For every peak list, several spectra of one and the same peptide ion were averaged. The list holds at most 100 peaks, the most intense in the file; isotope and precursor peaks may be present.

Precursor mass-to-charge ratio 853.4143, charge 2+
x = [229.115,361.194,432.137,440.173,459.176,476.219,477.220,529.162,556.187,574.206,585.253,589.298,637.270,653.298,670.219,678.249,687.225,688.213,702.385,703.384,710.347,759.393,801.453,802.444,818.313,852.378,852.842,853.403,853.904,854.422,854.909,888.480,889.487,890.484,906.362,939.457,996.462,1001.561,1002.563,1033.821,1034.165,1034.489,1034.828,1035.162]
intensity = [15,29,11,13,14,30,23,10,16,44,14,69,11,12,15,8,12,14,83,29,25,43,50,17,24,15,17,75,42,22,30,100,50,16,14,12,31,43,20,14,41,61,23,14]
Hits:
1. SAENGDMLSVLLDWR	0.99
Modified residues: none
Calculated mass: 1704.8141 Da
Bonds covered: 9 of 14
Fragment annotation: [(888.48, "y7"), (702.39, "y5"), (853.40, "p++"), (589.30, "y4"), (889.49, "y7 13C"), (801.45, "y6"), (574.21, "b6"), (1001.56, "y8"), (853.90, "p++ 13C"), (476.22, "y3"), (361.19, "y2"), (703.38, "y5 13C"), (818.31, "b8"), (1002.56, "y8 13C"), (802.44, "y6 13C"), (556.19, "b6-H2O"), (890.48, "y7 13C2"), (229.12, "int(LD)"), (688.21, "b7-NH3"), (459.18, "b5"), (687.23, "b7-H2O")]

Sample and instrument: Sample origin: Zea mays. Ion dissociation was performed by CID.